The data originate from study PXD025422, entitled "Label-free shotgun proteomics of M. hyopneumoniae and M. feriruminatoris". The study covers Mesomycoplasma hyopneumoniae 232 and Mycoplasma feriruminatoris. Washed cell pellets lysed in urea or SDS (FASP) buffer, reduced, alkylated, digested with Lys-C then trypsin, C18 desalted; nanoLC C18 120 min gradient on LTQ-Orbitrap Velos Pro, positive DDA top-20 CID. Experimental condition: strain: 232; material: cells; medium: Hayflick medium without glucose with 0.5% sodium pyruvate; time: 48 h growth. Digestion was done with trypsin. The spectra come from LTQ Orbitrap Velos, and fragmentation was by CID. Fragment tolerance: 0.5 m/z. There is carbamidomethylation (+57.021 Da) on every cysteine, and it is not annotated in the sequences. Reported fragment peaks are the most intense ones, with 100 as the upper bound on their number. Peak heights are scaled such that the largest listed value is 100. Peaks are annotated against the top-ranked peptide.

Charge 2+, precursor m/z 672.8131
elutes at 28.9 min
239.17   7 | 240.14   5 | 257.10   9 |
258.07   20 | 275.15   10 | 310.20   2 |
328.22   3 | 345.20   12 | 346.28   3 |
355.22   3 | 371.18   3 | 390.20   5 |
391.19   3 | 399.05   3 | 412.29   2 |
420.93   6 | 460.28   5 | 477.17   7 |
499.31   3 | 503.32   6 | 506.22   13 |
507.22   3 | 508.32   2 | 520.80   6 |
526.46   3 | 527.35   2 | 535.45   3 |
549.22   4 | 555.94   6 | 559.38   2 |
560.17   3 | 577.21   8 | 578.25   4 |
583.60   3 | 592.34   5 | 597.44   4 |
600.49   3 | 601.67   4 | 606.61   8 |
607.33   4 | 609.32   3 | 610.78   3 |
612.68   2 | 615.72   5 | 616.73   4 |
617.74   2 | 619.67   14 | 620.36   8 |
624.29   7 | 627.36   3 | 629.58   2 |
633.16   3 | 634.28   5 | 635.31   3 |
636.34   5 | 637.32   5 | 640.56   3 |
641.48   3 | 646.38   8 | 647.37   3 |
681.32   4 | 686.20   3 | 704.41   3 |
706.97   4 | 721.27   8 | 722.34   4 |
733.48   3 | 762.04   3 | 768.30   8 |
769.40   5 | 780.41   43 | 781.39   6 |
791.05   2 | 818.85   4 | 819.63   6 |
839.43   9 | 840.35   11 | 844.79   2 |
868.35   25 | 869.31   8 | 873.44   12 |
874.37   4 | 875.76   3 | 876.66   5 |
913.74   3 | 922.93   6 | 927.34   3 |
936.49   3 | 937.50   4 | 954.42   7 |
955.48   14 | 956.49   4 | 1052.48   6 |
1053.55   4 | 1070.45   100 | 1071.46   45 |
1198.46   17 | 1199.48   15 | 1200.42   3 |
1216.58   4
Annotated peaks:
* 275.15 = y2 +QK
* 390.20 = y3 +D
* 477.17 = y4 +S
* 624.29 = y5 +F
* 681.32 = y6 +G
* 768.30 = y7 +S
* 839.43 = y8 +A
* 954.42 = y9 +D
* 391.19 = b3 +AYR
* 506.22 = b4 +D
* 577.21 = b5 +A
* 721.27 = b7 +SG
* 868.35 = b8 +F
* 955.48 = b9 +S
* 1070.45 = b10 +D
* 1198.46 = b11 +Q
* 257.10 = y2-H2O
* 258.07 = y2-NH3
* 560.17 = b5-NH3
* 646.38 = b6-H2O
* 1052.48 = b10-H2O
* 549.22 = a5
* 840.35 = a8
* 507.22 = b4 13C
* 647.37 = b6-H2O 13C
* 722.34 = b7 13C
* 869.31 = b8 13C
* 956.49 = b9 13C
* 1053.55 = b10-H2O 13C
* 1071.46 = b10 13C
* 1199.48 = b11 13C
Interpretation: AYRDASGFSDQK (0.99)
Theoretical neutral mass: 1343.6106 Da | Precursor mass error: +0.8 ppm | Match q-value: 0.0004 | Protein: L-lactate dehydrogenase (ldh, P0C0J2) | Location: 129-140 | Neutral mass: 1343.612 Da | Residues the ladder does not order: A1-R3